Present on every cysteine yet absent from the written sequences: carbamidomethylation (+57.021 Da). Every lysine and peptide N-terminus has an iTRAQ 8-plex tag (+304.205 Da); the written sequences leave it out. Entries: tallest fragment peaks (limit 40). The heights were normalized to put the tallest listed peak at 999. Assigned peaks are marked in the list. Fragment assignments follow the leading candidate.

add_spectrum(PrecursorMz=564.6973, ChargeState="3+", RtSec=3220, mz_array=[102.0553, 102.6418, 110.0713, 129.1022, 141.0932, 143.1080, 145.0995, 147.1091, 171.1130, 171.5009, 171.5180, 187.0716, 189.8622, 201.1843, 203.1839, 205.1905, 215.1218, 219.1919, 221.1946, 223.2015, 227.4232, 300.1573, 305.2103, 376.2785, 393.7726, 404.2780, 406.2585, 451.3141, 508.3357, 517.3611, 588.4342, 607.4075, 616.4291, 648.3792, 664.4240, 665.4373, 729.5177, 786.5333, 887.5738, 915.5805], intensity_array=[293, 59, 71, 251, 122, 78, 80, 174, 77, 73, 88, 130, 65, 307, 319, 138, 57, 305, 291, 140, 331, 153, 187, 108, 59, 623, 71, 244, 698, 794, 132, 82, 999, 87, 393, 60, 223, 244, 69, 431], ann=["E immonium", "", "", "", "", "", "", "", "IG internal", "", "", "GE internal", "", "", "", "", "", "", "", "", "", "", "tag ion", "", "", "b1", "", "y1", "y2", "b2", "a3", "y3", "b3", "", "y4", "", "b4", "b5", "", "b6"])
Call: VLVIGELGVGK
ID confidence: firm
Formula: C64[13C]14H138N18[15N]2O20
Calculated monoisotopic mass: 1691.0807 Da
Precursor error: -6.3 ppm
Explained intensity: 61%
Cleavages seen: 10 of 10
Protein: Ras-related protein Rab (RAB32, A0A452EKZ1)

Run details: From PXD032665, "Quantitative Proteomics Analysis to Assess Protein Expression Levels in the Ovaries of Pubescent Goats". Sample source (organism): Capra hircus. Conditions of this sample: strain: Anhui white goat; material: ovary; itraq mix: prepubertal and pubertal ovaries. The digesting enzyme was trypsin. MS instrument: Q Exactive HF.